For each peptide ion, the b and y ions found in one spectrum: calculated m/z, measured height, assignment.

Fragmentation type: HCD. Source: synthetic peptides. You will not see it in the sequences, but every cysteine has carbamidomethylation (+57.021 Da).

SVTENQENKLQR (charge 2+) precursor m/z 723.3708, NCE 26
(1271.623 4) = b11
(1259.634 10) = y10
(1158.586 7) = y9
(1143.564 4) = b10
(1029.544 16) = y8
(915.501 10) = y7
(902.385 1) = b8
(787.442 14) = y6
(679.855 5) = y11²⁺
(658.399 14) = y5
(630.321 100) = y10²⁺
(579.797 13) = y9²⁺
(544.357 5) = y4
(531.241 2) = b5
(515.275 19) = y8²⁺
(417.198 3) = b4
(416.262 14) = y3
(303.178 11) = y2
(288.155 8) = b3
(187.108 13) = b2
(175.119 12) = y1

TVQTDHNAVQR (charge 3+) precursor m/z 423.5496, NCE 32
(940.460 12) = y8
(839.412 37) = y7
(724.385 47) = y6
(587.326 100) = y5
(584.297 12) = y10²⁺
(534.763 18) = y9²⁺
(473.283 63) = y4
(470.733 37) = y8²⁺
(420.210 23) = y7²⁺
(402.246 33) = y3
(362.696 57) = y6²⁺
(329.182 2) = b3
(303.178 30) = y2
(201.123 39) = b2
(175.119 47) = y1

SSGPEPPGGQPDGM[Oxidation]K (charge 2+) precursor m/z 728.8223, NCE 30
(1106.475 3) = b12
(999.456 100) = y10
(902.404 19) = y9
(894.395 9) = b10
(805.351 6) = y8
(748.329 3) = y7
(709.315 2) = b8
(691.308 2) = y6
(685.306 4) = y14²⁺
(652.294 2) = b7
(641.790 18) = y13²⁺
(613.280 14) = y12²⁺
(563.249 22) = y5
(555.241 2) = b6
(500.232 73) = y10²⁺
(466.197 2) = y4
(458.188 33) = b5
(451.705 3) = y9²⁺
(351.170 7) = y3
(329.146 3) = b4
(147.113 3) = y1

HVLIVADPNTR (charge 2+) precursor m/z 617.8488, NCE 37
(1097.631 6) = y10
(998.563 32) = y9
(885.479 10) = y8
(772.395 10) = y7
(748.435 1) = b7
(673.326 4) = y6
(633.408 1) = b6
(602.289 1) = y5
(562.371 1) = b5
(487.262 100) = y4
(463.303 5) = b4
(443.243 1) = y8²⁺
(390.210 1) = y3
(350.219 11) = b3
(276.167 2) = y2
(237.135 35) = b2
(175.119 5) = y1

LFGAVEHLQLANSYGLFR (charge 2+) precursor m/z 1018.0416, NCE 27
(1860.964 7) = b17
(1646.865 14) = y14
(1547.797 46) = y13
(1418.754 67) = y12
(1380.727 11) = b13
(1293.695 11) = b12
(1281.695 77) = y11
(1179.652 14) = b11
(1168.611 100) = y10
(1108.615 37) = b10
(1040.552 77) = y9
(995.531 45) = b9
(961.500 34) = y17²⁺
(927.468 71) = y8
(887.965 69) = y16²⁺
(867.472 75) = b8
(859.455 18) = y15²⁺
(856.431 36) = y7
(823.936 34) = y14²⁺
(774.402 27) = y13²⁺
(754.388 60) = b7
(742.388 18) = y6
(709.881 41) = y12²⁺
(655.356 16) = y5
(617.329 25) = b6
(492.293 27) = y4
(488.287 18) = b5
(389.218 25) = b4
(322.187 6) = y2
(318.181 17) = b3
(261.160 9) = b2
(175.119 24) = y1